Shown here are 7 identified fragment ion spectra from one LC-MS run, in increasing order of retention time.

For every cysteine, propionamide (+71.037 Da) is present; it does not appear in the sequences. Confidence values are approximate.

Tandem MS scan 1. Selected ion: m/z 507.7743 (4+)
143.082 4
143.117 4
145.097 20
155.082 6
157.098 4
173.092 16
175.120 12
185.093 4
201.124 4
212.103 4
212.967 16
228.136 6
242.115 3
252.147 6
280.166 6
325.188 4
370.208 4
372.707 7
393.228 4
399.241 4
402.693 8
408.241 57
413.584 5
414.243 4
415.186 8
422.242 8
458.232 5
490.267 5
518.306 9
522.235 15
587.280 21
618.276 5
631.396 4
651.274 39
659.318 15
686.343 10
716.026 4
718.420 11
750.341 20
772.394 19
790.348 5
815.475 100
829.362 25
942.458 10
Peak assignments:
| m/z | ion |
|---|---|
| 175.120 | y(1) |
| 518.306 | y(4) |
| 631.396 | y(5) |
| 718.420 | y(6) |
| 815.475 | y(7) |
| 408.241 | y(7)²⁺ |
| 413.584 | y(11)³⁺ |
| 173.092 | b(2) |
| 790.348 | b(8) |
| 399.241 | y(7)-H2O²⁺ |
| 155.082 | b(2)-H2O |
| 242.115 | b(3)-H2O |
| 145.097 | a(2) |
| 157.098 | internal PS-CO |
| 185.093 | internal PS |
| 201.124 | internal SI |
| 212.103 | internal PN |
| 228.136 | internal NL |
| 325.188 | internal PNL |
Peptide matches:
  ATSGTKEDPNLVPSITNKR	0.90

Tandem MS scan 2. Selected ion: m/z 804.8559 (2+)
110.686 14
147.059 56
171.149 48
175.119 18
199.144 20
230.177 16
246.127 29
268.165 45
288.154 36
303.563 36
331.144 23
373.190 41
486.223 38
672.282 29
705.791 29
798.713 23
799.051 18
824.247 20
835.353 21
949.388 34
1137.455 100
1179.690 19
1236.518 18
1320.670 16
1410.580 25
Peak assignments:
| m/z | ion |
|---|---|
| 175.119 | y(1) |
| 486.223 | y(3) |
| 672.282 | y(5) |
| 835.353 | y(6) |
| 949.388 | y(7) |
| 1137.455 | y(9) |
| 1236.518 | y(10) |
| 1410.580 | y(11) |
| 705.791 | y(11)²⁺ |
| 199.144 | b(2) |
| 373.190 | b(3) |
| 171.149 | a(2) |
| 331.144 | internal CVG |
Peptide matches:
  VVCVGMNYADHCR	0.99

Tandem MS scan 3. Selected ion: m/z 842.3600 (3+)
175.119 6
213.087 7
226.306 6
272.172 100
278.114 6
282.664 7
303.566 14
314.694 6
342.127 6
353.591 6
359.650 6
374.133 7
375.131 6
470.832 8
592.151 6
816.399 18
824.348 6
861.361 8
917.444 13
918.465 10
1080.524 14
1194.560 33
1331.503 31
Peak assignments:
| m/z | ion |
|---|---|
| 175.119 | y(1) |
| 272.172 | y(2) |
| 861.361 | y(7) |
| 1331.503 | y(11) |
| 816.399 | b(7) |
| 917.444 | b(8) |
| 1080.524 | b(9) |
| 1194.560 | b(10) |
| 824.348 | b(14)-NH3²⁺ |
| 213.087 | internal PD |
| 278.114 | internal YN |
| 342.127 | internal PDE |
| 375.131 | internal CAE |
Peptide matches:
  RVSVCAETYNPDEEEEDTDPR	0.90

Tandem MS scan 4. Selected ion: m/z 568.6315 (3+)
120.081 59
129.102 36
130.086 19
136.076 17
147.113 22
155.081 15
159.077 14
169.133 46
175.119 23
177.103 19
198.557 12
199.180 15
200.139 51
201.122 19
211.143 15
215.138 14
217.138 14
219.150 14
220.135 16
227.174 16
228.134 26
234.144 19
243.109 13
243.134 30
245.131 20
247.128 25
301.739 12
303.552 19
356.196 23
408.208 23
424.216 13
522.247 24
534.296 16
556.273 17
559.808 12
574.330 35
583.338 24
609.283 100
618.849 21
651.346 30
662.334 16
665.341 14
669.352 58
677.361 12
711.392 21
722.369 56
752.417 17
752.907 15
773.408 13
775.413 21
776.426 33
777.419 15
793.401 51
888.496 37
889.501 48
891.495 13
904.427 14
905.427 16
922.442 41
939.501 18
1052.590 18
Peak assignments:
| m/z | ion |
|---|---|
| 147.113 | y(1) |
| 234.144 | y(2) |
| 408.208 | y(4) |
| 522.247 | y(5) |
| 609.283 | y(6) |
| 722.369 | y(7) |
| 793.401 | y(8) |
| 922.442 | y(9) |
| 775.413 | y(16)²⁺ |
| 155.081 | b(2) |
| 556.273 | b(7) |
| 669.352 | b(8) |
| 129.102 | y(1)-H2O |
| 130.086 | y(1)-NH3 |
| 904.427 | y(9)-H2O |
| 905.427 | y(9)-NH3 |
| 651.346 | b(8)-H2O |
Peptide matches:
  GPGGSSLLIEALSNSSSK	0.99

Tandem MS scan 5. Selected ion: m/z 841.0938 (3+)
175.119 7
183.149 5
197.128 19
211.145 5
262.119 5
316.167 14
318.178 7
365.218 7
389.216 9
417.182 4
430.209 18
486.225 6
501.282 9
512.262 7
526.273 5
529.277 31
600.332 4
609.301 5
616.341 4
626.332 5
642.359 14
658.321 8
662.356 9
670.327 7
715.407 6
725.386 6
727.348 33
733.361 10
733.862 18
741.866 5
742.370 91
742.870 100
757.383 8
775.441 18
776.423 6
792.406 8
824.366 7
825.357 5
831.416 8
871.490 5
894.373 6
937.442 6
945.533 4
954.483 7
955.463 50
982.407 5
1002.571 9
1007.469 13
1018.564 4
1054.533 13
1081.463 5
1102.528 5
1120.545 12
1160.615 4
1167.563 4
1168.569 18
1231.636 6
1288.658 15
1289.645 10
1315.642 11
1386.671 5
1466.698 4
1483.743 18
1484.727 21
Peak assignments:
| m/z | ion |
|---|---|
| 662.356 | y(5) |
| 775.441 | y(6) |
| 945.533 | y(8) |
| 1002.571 | y(9) |
| 1231.636 | y(12) |
| 1288.658 | y(13) |
| 1007.469 | b(9) |
| 1120.545 | b(10) |
| 871.490 | y(7)-NH3 |
Peptide matches:
  EDYSGKDVLILGGGDGGILCEIVK	0.90

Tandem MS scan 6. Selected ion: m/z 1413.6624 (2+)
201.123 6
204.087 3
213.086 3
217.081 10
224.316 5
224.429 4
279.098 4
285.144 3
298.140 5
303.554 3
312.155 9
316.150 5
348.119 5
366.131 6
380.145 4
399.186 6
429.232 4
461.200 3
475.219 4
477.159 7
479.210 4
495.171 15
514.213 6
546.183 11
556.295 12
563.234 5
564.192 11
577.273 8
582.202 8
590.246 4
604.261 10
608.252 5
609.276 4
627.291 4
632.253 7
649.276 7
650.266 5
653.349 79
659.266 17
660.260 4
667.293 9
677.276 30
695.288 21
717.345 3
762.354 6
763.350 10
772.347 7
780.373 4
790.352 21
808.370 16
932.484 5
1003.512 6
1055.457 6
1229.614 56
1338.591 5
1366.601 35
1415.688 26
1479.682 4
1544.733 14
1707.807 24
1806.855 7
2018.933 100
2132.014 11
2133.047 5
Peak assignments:
| m/z | ion |
|---|---|
| 556.295 | y(5) |
| 653.349 | y(6) |
| 932.484 | y(9) |
| 1003.512 | y(10) |
| 1229.614 | y(12) |
| 1415.688 | y(13) |
| 1544.733 | y(14) |
| 1707.807 | y(15) |
| 1806.855 | y(16) |
| 2018.933 | y(18) |
| 2132.014 | y(19) |
| 217.081 | b(2) |
| 380.145 | b(3) |
| 495.171 | b(4) |
| 582.202 | b(5) |
| 695.288 | b(6) |
| 808.370 | b(7) |
| 477.159 | b(4)-H2O |
| 564.192 | b(5)-H2O |
| 677.276 | b(6)-H2O |
| 790.352 | b(7)-H2O |
| 667.293 | a(6) |
| 780.373 | a(7) |
| 201.123 | internal SL |
| 213.086 | internal PD |
| 279.098 | internal YD |
| 298.140 | internal PEA |
| 312.155 | internal PDV |
| 316.150 | internal DSL |
| 348.119 | internal YDS-H2O |
| 366.131 | internal YDS |
| 429.232 | internal DSLL |
| 475.219 | internal PDVY |
| 479.210 | internal YDSL |
| 577.273 | internal PEAAAH |
| 604.261 | internal PDVYE |
Peptide matches:
  SEYDSLLPDVYEWPEAAAHPPPITE	0.99

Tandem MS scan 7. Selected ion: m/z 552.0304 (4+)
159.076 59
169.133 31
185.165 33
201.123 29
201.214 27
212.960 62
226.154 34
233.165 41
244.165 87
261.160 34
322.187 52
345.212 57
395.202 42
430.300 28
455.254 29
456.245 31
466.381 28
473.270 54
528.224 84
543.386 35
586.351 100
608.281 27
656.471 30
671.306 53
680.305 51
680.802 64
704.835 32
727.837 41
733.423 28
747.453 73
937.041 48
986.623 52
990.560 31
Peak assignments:
| m/z | ion |
|---|---|
| 244.165 | y(2) |
| 345.212 | y(3) |
| 473.270 | y(4) |
| 586.351 | y(5) |
| 733.423 | y(6) |
| 990.560 | y(9) |
| 608.281 | b(10)²⁺ |
| 680.305 | b(12)²⁺ |
| 226.154 | y(2)-H2O |
| 456.245 | y(4)-NH3 |
| 727.837 | b(13)-H2O²⁺ |
| 395.202 | internal HGSL |
| 680.802 | b(12)²⁺ M+1 |
Peptide matches:
  LKGEM[+15.9949]M[+15.9949]DLQHGSLFLQTPK	0.90

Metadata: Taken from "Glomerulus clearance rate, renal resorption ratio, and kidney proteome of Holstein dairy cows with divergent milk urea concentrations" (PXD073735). The sample was sourced from Bos taurus. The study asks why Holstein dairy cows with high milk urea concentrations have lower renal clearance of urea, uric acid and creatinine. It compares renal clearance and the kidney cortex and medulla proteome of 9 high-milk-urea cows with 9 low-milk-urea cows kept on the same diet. Experimental condition: strain: German Holstein; material: kidney cortex and medulla; medium: total mixed ration, 15% crude protein. Digestion protease: trypsin. Recorded on Q Exactive HF.